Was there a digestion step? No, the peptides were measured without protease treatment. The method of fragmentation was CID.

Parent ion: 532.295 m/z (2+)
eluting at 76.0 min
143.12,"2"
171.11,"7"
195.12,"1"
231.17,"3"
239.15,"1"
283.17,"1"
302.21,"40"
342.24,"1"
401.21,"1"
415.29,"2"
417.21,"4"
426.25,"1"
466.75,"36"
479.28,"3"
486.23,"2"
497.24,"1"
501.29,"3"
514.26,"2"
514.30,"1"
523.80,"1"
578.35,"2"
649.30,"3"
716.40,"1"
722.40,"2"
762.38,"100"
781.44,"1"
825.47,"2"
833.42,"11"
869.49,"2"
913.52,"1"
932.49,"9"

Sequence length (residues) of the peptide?
It has 9 residues.

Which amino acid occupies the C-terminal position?
Residue: leucine or isoleucine (L/I).

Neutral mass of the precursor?
By the relation M = (m/z − 1.00728) × 2, M is 1062.575 Da.

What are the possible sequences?
PYPQYLAVI - 99%

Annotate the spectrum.
231.17 = y2+ +VI, 302.21 = y3+ +A, 415.29 = y4+ +L, 578.35 = y5+ +Y, 486.23 = b4+, 649.30 = b5+ +Y, 762.38 = b6+ +L, 833.42 = b7+ +A, 932.49 = b8+ +V, 143.12 = int AV-CO, 171.11 = int AV

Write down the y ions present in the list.
y2, y3, y4 and y5.

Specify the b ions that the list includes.
b4, b5, b6, b7 and b8.